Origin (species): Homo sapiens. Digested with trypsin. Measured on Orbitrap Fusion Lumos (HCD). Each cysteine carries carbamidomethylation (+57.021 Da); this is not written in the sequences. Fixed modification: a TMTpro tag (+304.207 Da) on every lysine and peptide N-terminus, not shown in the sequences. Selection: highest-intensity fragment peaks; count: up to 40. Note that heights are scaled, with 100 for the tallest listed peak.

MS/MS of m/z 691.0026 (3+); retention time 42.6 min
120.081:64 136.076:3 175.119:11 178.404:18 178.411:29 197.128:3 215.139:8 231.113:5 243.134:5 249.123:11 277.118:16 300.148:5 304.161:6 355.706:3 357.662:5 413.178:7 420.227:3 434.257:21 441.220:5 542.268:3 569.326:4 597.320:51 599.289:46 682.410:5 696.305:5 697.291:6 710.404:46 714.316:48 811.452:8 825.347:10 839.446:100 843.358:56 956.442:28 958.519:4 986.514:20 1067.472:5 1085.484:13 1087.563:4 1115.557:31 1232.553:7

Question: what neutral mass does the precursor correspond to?
Take the m/z, subtract 1.00728, multiply what remains by 3, and you get 2069.986 Da.

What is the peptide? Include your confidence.
EYLEFEIEN(deam)GTHER, firm

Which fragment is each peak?
F immonium 120.081, Y immonium 136.076, y1 175.119, int. LE-CO 215.139, int. LE 243.134, int. EF-CO 249.123, int. EF 277.118, y5(2+) 300.148, y2 304.161, y6(2+) 357.662, y7-H2O(2+) 413.178, b1 434.257, y3 441.220, y4 542.268, a2 569.326, b2 597.320, y5 599.289, a3 682.410, y6-H2O 696.305, y6-NH3 697.291, b3 710.404, y6 714.316, a4 811.452, y7-H2O 825.347, b4 839.446, y7 843.358, y8 956.442, a5 958.519, b5 986.514, y9-H2O 1067.472, y9 1085.484, a6 1087.563, b6 1115.557, y10 1232.553

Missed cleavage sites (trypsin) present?
No missed cleavages.

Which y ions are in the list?
y1, y2, y3, y4, y5, y6, y7, y8, y9 and y10.

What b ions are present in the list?
b1, b2, b3, b4, b5 and b6.

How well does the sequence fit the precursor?
The calculated value is m/z 691.0028, and the resulting error is -0.3 ppm.